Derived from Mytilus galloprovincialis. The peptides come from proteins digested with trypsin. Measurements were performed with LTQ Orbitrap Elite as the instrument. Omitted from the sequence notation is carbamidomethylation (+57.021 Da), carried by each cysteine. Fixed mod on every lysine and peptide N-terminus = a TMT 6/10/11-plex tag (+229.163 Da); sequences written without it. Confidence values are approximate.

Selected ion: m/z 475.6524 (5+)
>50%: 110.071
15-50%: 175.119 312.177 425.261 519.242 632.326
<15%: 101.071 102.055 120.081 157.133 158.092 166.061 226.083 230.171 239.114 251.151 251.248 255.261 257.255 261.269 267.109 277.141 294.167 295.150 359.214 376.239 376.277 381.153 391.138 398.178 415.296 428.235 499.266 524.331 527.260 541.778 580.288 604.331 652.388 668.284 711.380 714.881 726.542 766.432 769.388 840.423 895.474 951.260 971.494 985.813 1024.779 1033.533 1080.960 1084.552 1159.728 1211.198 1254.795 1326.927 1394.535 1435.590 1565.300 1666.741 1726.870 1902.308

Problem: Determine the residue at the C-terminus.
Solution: Arginine [R].

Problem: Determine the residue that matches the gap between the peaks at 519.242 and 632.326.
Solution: The step is 113.084; leucine or isoleucine (L/I) has residue mass 113.084 and matches it.

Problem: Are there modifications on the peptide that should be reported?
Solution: No reportable modification.

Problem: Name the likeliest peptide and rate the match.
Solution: ECLHALEFLHENQVIHR, 99%

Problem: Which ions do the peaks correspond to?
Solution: immonium Q = 101.071, immonium E = 102.055, immonium H = 110.071, immonium F = 120.081, y1-17 = 158.092, y1 = 175.119, tag ion = 230.171, int(HE-28) = 239.114, int(LH) = 251.151, int(HE) = 267.109, y2-18 = 294.167, y2-17 = 295.150, y2 = 312.177, b1 = 359.214, int(HEN) = 381.153, y3 = 425.261, b2 = 519.242, y4 = 524.331, int(EFLH) = 527.260, b7^2 = 541.778, a3 = 604.331, b3 = 632.326, y5 = 652.388, y6 = 766.432, b4 = 769.388, b5 = 840.423, y7 = 895.474

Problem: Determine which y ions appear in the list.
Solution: y1, y2, y3, y4, y5, y6 and y7.

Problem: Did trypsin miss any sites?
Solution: It has none.